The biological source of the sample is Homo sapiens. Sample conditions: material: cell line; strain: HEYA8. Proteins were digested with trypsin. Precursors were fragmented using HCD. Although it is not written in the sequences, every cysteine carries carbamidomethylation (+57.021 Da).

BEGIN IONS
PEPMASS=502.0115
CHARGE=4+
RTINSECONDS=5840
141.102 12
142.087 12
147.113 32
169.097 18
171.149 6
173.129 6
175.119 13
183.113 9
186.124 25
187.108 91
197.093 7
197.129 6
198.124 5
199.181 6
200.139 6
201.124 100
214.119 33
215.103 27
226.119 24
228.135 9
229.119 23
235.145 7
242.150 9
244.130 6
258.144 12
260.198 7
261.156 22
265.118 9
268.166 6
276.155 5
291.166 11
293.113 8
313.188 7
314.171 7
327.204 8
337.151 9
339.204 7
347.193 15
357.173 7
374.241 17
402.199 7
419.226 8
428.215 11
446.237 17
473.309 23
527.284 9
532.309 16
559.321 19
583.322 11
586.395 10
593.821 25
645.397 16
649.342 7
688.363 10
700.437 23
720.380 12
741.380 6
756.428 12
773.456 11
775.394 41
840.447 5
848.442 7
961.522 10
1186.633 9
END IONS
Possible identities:
1. DVVNVYEPQLQHHVAQ(+0.98)K, 99%
Calculated mass: 2004.0065 Da
Error: +5.2 ppm
Bond coverage: 12 of 16
Source protein: UDP-N-acetylhexosamine pyrophosphorylase (UAP1, Q16222)
Measured neutral mass: 2004.017 Da
Residues whose order the peaks leave open: D1-V2, Y6-E7, P8-Q9, H13-V14
Ions assigned: 147.113: y1 | 187.108: a2 | 197.093: b2-H2O | 215.103: b2 | 258.144: y2-H2O | 276.155: y2 | 313.188: internal-VVN | 314.171: b3 | 339.204: internal-PQL | 347.193: y3 | 428.215: b4 | 527.284: b5 | 583.322: y5 | 593.821: y10++ | 649.342: y11-H2O++ | 720.380: y6 | 741.380: internal-PQLQHH | 848.442: y7 | 961.522: y8 | 1186.633: y10